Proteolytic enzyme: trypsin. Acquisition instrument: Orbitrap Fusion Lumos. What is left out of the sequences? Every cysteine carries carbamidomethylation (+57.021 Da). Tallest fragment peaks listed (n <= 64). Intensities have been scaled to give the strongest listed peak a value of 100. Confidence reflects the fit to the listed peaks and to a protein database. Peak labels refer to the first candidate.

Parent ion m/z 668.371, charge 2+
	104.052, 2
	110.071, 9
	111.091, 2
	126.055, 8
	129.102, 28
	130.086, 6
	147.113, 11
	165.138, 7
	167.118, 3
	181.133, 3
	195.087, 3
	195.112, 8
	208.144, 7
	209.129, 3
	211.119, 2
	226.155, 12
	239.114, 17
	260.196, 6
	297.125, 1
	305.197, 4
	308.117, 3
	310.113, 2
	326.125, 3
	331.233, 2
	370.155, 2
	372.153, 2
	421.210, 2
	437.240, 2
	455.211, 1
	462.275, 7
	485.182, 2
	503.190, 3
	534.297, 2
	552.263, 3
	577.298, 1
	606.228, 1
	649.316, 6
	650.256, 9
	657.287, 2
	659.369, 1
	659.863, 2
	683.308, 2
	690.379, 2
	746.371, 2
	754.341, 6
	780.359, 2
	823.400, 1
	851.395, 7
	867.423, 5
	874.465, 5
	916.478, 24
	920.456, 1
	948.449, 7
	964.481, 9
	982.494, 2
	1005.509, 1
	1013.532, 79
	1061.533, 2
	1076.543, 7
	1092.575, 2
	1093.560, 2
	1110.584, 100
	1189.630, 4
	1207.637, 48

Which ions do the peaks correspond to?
{"y1 +K": 147.11, "y2 +I": 260.20, "y3 +A": 331.23, "y4 +M": 462.28, "y5 +D": 577.30, "y6 +L": 690.38, "y8 +PE": 916.48, "y9 +P": 1013.53, "y10 +P": 1110.58, "y11 +P": 1207.64, "b2 +KP": 226.16, "b8": 874.47, "b9 +M": 1005.51, "b10 +A": 1076.54, "b11 +I": 1189.63, "y1-H2O": 129.10, "y1-NH3": 130.09, "y10-H2O": 1092.58, "y10-NH3": 1093.56, "b2-H2O": 208.14, "b2-NH3": 209.13, "b3-H2O": 305.20, "precursor-H2O 2+": 659.37, "precursor-NH3 2+": 659.86, "internal PP-CO": 167.12, "internal PP": 195.11, "internal PPPE": 421.21, "internal PPEL": 437.24, "internal PELD": 455.21, "internal PPELD": 552.26, "internal PPPELD": 649.32, "internal PELDMA": 657.29, "internal PPELDM": 683.31, "imm. M": 104.05}

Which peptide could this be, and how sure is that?
KPPPPELDMAIK
Reliability: secure, 99%

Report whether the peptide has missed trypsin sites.
None present.

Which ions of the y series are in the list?
y1, y2, y3, y4, y5, y6, y8, y9, y10 and y11.

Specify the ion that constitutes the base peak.
m/z: 1110.584 | Ion: y10 | Description: the last 10 residues (PPPELDMAIK), charge 1+

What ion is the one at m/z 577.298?
At m/z 577.298: y5, corresponding to the last 5 residues (DMAIK), charge 1+.